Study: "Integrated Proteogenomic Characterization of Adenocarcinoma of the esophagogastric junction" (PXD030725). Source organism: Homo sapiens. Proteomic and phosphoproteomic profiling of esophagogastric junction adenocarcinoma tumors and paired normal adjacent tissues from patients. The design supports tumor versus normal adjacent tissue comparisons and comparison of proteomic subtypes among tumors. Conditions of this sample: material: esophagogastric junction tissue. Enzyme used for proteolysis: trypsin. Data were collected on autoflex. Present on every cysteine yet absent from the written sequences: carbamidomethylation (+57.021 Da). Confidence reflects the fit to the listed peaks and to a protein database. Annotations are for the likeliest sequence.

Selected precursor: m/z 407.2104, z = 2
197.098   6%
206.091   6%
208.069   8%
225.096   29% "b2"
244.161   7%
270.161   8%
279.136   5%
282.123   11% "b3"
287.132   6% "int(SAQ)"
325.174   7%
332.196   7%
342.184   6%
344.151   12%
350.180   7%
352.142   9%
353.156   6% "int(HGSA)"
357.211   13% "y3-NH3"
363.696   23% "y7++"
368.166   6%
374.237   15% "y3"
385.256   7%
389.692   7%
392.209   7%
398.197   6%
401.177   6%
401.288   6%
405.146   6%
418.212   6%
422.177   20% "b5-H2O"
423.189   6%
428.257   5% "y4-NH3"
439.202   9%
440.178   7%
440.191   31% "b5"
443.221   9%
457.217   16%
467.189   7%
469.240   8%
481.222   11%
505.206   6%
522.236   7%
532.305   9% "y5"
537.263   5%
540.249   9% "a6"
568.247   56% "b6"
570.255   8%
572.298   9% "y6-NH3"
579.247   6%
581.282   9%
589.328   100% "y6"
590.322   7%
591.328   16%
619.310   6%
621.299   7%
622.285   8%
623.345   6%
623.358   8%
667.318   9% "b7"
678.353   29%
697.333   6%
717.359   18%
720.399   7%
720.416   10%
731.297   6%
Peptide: SHGSAQVK
How sure: very strong, 99%
Molecular formula: C33H56N12O12 | Mass error: -9.6 ppm | Explained intensity: 47% | Backbone bonds with an ion: 6 of 7 | Observed mass: 812.406 Da | Specificity: one end was not made by the enzyme | Residues the ladder does not order: S4-A5